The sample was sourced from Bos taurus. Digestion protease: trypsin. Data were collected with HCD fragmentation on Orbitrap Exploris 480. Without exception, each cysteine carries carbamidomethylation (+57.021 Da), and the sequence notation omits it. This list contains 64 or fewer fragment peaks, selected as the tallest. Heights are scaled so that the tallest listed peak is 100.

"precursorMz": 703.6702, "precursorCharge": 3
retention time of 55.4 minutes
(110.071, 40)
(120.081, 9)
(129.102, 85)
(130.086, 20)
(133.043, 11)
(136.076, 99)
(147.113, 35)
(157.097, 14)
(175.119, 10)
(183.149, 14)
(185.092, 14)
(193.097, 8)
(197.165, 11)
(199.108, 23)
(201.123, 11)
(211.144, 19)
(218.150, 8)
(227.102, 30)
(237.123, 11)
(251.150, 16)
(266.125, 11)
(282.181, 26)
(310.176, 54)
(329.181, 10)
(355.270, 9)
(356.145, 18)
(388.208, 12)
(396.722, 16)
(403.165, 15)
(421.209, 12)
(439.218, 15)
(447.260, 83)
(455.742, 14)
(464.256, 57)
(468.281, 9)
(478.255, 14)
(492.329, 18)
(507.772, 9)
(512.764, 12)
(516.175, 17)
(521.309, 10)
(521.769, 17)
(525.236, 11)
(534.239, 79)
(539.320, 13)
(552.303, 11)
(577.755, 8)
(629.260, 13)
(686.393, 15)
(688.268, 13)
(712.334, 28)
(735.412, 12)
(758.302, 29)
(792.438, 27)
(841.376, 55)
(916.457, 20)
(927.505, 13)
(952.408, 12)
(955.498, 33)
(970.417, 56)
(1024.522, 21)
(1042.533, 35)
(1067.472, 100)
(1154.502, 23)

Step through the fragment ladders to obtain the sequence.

At charge 3+, a precursor m/z of 703.6702 gives a neutral mass of 2107.989 Da.

y series, read from the C-terminus, beginning at water plus a proton (19.018):
y1 147.113: +128.095 = K
y2 310.176: +163.063 = Y
y3 439.218: +129.042 = E
y4 552.303: +113.085 = L/I
y5 712.334: +160.031 = C(+57.02)
y6 841.376: +129.042 = E
y7 970.417: +129.041 = E
y8 1067.472: +97.055 = P
y9 1154.502: +87.030 = S
Last y ion to MH+: 954.49 = a gap, left open

Start at 1.007 (a proton) and follow the b series from the N-terminus:
b ion 355.270: +354.263 = a gap, left open
b ion 492.329: +137.059 = H
b ion 735.412: +243.083 = maybe D + Q, or E + N, or G + W; order not shown
b ion 792.438: +57.026 = G
b ion 955.498: +163.060 = Y
b ion 1042.533: +87.035 = S

Reading, N- to C-terminus: {354.263}H{243.083}GYSPEECLEYK (unresolved stretches are given as masses). Any L could be I.

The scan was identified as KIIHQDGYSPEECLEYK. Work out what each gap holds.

354.263: KII, 354.263 by calculation
243.083: QD, 243.086 by calculation
Total: 2107.988 Da calculated, 2107.989 Da from the precursor.

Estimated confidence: 0.99
Fragment assignments: 110.071 is H immonium | 129.102 is y1-H2O | 130.086 is y1-NH3 | 133.043 is C(cam) immonium | 136.076 is Y immonium | 147.113 is y1 | 157.097 is int(SP-CO) | 185.092 is int(SP) | 199.108 is int(PE-CO) | 227.102 is int(PE) | 251.150 is int(IH) | 266.125 is int(HQ) | 310.176 is y2 | 355.270 is b3 | 356.145 is int(PEE) | 388.208 is b7-NH3²⁺ | 396.722 is b7²⁺ | 403.165 is int(ECL) | 421.209 is y3-H2O | 439.218 is y3 | 478.255 is b8²⁺ | 492.329 is b4 | 512.764 is b9-H2O²⁺ | 516.175 is int(PEEC) | 521.769 is b9²⁺ | 525.236 is y8-H2O²⁺ | 534.239 is y8²⁺ | 552.303 is y4 | 577.755 is y9²⁺ | 629.260 is int(PEECL) | 712.334 is y5 | 735.412 is b6 | 758.302 is int(PEECLE) | 792.438 is b7 | 841.376 is y6 | 927.505 is a8 | 952.408 is y7-H2O | 955.498 is b8 | 970.417 is y7 | 1024.522 is b9-H2O | 1042.533 is b9 | 1067.472 is y8 | 1154.502 is y9